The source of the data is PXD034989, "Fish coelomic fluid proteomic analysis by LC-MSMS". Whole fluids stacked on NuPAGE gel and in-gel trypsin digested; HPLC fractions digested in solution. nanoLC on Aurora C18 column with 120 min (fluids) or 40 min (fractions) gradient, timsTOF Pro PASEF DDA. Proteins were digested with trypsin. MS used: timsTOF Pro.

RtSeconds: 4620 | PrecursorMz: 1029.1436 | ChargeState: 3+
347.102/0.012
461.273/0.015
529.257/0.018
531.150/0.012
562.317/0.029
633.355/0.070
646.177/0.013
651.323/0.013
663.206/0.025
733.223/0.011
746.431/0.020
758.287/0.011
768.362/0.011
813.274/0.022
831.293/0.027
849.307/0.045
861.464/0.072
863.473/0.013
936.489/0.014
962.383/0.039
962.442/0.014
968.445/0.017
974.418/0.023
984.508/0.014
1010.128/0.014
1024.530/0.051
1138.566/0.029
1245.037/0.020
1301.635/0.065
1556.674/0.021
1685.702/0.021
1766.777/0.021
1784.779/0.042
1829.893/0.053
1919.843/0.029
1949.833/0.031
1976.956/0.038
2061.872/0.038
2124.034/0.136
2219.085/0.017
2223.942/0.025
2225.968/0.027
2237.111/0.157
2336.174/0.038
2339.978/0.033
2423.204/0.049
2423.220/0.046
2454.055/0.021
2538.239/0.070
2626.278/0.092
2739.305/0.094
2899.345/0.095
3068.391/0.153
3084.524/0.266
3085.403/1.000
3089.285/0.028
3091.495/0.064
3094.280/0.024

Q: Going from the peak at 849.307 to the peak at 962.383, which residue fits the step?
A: The interval measures 113.076 and matches leucine or isoleucine (L/I), residue mass 113.084.

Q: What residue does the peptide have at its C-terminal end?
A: Lysine [K].

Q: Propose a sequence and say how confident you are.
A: {"GEC[Carbamidomethyl]NSDSVLFFKGDEVYNYDIATQSVK": "very high"}

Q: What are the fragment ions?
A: {"precursor": 3085.40, "y19": 2237.11, "y18": 2124.03, "y25": 2899.35, "y24": 2739.31, "y8": 861.46, "y6": 633.36, "y22": 2538.24, "y11": 1301.64, "y16": 1829.89, "y9": 1024.53, "y21": 2423.22, "b8": 849.31, "b16": 1784.78, "b9": 962.38, "y17": 1976.96, "b18": 2061.87, "y20": 2336.17, "b20": 2339.98, "y10": 1138.57, "y5": 562.32, "b8-H2O": 831.29, "b6": 663.21, "b17^2": 974.42, "b14": 1556.67, "b16-H2O": 1766.78, "b15": 1685.70, "y7": 746.43, "y19-H2O": 2219.09, "y4": 461.27, "y26^3": 1010.13, "b6-NH3": 646.18, "y11^2": 651.32, "b3": 347.10, "b5-NH3": 531.15}